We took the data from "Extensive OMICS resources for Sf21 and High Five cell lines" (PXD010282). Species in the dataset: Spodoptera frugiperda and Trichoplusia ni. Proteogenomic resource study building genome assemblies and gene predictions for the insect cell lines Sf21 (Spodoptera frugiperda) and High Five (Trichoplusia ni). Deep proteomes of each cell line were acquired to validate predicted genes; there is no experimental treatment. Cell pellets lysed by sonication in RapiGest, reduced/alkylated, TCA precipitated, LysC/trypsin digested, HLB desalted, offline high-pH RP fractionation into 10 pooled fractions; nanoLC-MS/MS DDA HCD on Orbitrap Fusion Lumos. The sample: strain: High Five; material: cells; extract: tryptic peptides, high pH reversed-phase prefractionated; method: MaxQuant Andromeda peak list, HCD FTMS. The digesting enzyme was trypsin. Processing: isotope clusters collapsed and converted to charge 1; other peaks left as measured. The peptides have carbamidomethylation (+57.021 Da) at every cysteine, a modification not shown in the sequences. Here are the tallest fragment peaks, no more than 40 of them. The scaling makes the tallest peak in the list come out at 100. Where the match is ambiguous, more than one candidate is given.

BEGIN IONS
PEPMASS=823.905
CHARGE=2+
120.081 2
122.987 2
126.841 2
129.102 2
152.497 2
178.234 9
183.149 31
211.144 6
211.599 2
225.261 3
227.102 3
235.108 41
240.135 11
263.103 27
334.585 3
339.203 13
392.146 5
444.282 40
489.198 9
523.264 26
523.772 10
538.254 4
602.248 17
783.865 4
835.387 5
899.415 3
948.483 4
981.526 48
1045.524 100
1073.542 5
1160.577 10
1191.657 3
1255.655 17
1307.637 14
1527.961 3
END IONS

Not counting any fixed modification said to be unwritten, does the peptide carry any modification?
Yes. To report: oxidation on M9.

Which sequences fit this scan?
1. DFEPIPIEM[Oxidation]DPSLK (prob. 99%)

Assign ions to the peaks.
m/z 120.081: F immonium
m/z 129.102: y1-H2O
m/z 183.149: internal PI-CO
m/z 211.144: internal PI
m/z 227.102: internal EP
m/z 235.108: a2
m/z 263.103: b2
m/z 392.146: b3
m/z 444.282: y4
m/z 489.198: b4
m/z 523.264: y9++
m/z 602.248: internal PIEM[Oxidation]D
m/z 835.387: y7
m/z 981.526: y9-CH4SO
m/z 1045.524: y9
m/z 1191.657: y11-CH4SO
m/z 1255.655: y11

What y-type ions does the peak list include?
y4, y7, y9 and y11.

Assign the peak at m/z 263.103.
Peak m/z 263.103 -> b2: the first 2 residues (DF), charge 1+.

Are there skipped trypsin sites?
None.

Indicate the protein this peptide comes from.
LOW QUALITY PROTEIN: uncharacterized protein LOC118278641 (LOC118278641, A0A9R0E5S8, Spodoptera frugiperda), residues 569 to 582 (not unique: other genes encoding it, 2).